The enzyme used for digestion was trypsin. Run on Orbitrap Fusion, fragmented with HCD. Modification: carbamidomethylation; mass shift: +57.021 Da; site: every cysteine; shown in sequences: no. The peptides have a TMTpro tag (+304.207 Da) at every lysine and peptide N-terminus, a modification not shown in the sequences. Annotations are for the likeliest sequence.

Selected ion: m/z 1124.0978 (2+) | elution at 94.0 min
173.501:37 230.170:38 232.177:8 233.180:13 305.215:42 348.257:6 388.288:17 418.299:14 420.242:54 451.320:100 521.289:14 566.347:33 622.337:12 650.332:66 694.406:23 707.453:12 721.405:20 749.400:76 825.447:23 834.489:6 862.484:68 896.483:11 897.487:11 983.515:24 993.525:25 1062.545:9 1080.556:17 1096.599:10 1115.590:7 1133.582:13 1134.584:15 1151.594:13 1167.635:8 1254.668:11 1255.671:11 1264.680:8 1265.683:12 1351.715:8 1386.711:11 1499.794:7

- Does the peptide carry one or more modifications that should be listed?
  No reportable modification.

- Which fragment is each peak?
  {"y1 +K": 451.320, "y2 +D": 566.347, "y3 +Q": 694.406, "y4 +M": 825.447, "y5 +A": 896.483, "y6 +S": 983.515, "y7 +L": 1096.599, "y8 +A": 1167.635, "y9 +S": 1254.668, "b1 +D": 420.242, "b2 +T": 521.289, "b3 +E": 650.332, "b4 +V": 749.400, "b5 +L": 862.484, "b6 +M": 993.525, "b7 +S": 1080.556, "b8 +A": 1151.594, "b9 +L": 1264.680, "b10 +S": 1351.715, "b7-H2O": 1062.545, "b8-H2O": 1133.582, "a3": 622.337, "a4": 721.405, "a5": 834.489, "prec-NH3²⁺": 1115.590, "whole tag": 305.215, "y5 M+1": 897.487, "b8-H2O M+1": 1134.584, "y9 M+1": 1255.671}

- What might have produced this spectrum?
  DTEVLMSALSAMQDK (99%)

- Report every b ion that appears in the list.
  b1, b2, b3, b4, b5, b6, b7, b8, b9 and b10.

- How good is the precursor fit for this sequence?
  We calculate m/z 1124.0965, so the error is +1.2 ppm.